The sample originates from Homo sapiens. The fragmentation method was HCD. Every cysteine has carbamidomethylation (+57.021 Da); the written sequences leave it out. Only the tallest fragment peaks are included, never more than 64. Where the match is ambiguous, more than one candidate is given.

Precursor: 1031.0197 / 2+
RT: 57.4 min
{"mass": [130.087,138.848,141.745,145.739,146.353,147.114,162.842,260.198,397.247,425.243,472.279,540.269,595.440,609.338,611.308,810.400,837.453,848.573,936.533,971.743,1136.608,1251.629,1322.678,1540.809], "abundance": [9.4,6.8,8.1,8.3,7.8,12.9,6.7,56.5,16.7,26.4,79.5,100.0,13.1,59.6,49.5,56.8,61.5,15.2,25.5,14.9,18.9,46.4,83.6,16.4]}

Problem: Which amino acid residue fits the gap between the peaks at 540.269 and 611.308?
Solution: The gap equals 71.039 and corresponds to alanine (A), which has a residue mass of 71.037.

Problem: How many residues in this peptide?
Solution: 19 amino acid residues.

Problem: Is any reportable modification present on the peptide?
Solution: Yes, the peptide has cyclisation to pyroglutamate on the N-terminus.

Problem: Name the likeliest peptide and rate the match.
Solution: [Gln->pyro-Glu]-QSLLDAQADEAVLDHPDLK
Certainty: almost certain

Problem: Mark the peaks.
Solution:
540.269: b_5
1322.678: y_12
472.279: y_4
837.453: y_7
609.338: y_5
810.400: b_8
260.198: y_2
611.308: b_6
1251.629: y_11
425.243: b_4
936.533: y_8
1136.608: y_10
397.247: a_4
147.114: y_1
130.087: y_1-NH3